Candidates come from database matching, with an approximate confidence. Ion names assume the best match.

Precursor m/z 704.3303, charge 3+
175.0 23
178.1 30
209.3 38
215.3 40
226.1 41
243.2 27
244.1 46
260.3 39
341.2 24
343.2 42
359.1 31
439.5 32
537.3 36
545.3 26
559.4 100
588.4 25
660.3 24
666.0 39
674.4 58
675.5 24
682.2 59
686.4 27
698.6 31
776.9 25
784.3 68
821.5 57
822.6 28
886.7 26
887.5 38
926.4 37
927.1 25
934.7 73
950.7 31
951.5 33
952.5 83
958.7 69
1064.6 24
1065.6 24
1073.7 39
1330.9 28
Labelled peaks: 260.3 is y2 +LK, 559.4 is y5 +GNQ, 674.4 is y6 +D, 821.5 is y7 +F, 958.7 is y8 +H, 1073.7 is y9 +D, 537.3 is y9++, 1330.9 is y12 +GTV, 666.0 is y12++, 784.3 is y14++ +HV, 934.7 is y17++ +DGE, 244.1 is b2 +DK, 359.1 is b3 +D, 545.3 is b5 +GE, 682.2 is b6 +H, 776.9 is b14++, 926.4 is b17++ +GNQ, 243.2 is y2-NH3, 660.3 is y18-H2O+++, 226.1 is b2-H2O, 698.6 is precursor-H2O+++, 675.5 is y6 13C, 822.6 is y7 13C
Candidates, best first:
* DKDGEHVGTVDHFDGNQLK | 99%
PTMs: none | Calculated mass: 2109.9716 Da | Mass error: -1.2 ppm | Source protein: DUF2171 domain-containing protein (DR_1261, Q9RUW9) | Protein positions: 28-46 | Precursor neutral mass: 2109.969 Da | Residues the ladder does not order: D1-K2, G4-E5, G8-V10, G15-Q17, L18-K19

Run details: Digestion enzyme: trypsin. Precursors were fragmented using HCD. Fragments were measured at unit resolution, so match them within 0.5 m/z.